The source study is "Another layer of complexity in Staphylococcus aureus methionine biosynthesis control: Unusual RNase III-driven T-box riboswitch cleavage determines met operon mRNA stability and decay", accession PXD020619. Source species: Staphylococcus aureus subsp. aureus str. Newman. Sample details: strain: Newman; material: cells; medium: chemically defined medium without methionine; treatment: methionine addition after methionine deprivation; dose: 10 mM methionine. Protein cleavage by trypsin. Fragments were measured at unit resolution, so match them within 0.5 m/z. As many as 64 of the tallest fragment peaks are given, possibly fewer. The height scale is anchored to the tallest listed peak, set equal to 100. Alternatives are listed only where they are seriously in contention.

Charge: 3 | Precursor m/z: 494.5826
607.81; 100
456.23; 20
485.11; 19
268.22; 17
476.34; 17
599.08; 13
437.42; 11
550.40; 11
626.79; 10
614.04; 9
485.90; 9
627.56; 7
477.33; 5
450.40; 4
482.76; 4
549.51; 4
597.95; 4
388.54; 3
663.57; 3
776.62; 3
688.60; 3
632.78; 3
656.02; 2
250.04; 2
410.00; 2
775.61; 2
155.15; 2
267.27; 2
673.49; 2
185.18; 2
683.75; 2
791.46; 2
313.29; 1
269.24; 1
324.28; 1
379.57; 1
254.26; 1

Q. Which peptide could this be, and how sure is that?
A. DGDK[Label:13C(6)15N(2)]FK[Label:13C(6)15N(2)]YDNDIK[Label:13C(6)15N(2)]
Match confidence: 0.99

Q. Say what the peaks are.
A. {"y1+": 155.15, "y2+": 268.22, "y10+++ or b11-H2O+++": 437.42, "y7++": 456.23, "b9++": 550.40, "y9++": 597.95, "b10++": 607.81}

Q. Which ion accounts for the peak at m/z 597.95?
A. The peak at m/z 597.95 belongs to y9++, i.e. the last 9 residues (KFKYDNDIK), charge 2+.

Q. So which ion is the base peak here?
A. Peak m/z 607.81 -> b10++: the first 10 residues (DGDKFKYDND), charge 2+.